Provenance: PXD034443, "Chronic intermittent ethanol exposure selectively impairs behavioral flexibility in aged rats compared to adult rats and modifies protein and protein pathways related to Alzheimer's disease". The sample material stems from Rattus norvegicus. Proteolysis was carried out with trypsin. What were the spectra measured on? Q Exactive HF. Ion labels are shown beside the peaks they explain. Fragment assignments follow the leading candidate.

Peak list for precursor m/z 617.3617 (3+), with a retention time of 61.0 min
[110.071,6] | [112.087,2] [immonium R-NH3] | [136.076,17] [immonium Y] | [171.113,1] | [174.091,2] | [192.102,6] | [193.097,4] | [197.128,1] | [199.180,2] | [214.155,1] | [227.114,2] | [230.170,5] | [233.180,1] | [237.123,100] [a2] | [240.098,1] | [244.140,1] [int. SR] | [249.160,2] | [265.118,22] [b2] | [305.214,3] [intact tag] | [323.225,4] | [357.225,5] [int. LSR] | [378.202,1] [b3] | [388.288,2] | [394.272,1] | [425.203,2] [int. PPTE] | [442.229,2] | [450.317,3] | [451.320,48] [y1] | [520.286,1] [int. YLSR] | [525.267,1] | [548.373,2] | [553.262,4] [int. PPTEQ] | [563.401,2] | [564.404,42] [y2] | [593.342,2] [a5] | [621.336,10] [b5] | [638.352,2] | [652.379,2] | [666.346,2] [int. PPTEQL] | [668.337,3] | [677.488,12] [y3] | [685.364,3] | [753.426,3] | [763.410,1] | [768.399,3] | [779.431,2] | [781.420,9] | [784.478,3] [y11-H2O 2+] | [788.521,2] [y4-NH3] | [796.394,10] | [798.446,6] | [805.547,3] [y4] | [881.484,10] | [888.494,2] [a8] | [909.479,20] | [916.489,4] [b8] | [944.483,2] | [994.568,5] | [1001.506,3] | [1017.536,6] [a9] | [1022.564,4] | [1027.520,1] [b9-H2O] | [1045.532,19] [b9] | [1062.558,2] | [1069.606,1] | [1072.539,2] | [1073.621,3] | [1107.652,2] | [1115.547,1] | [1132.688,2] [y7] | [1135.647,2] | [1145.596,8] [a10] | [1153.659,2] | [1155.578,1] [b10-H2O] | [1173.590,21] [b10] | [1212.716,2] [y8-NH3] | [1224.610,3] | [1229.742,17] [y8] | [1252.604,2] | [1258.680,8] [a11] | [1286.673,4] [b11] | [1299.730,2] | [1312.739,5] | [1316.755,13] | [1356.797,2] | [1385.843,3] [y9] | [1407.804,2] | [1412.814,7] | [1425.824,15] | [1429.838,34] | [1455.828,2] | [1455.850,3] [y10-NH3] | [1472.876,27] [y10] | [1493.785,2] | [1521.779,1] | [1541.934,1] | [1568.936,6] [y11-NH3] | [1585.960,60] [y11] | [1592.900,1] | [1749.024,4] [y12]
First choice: TYLSRPPTEQLLK[TMTpro]
ID confidence: high, 99%
Modified residues: a TMTpro tag on K13
Formula: C78[13C]7H141N19[15N]2O24
Calculated mass: 1849.0634 Da
Intensity explained: 66%
From protein: Misshapen-like kinase 1 (Mink1, F1LP90)
Residues: 273-285
Neutral mass: 1849.063 Da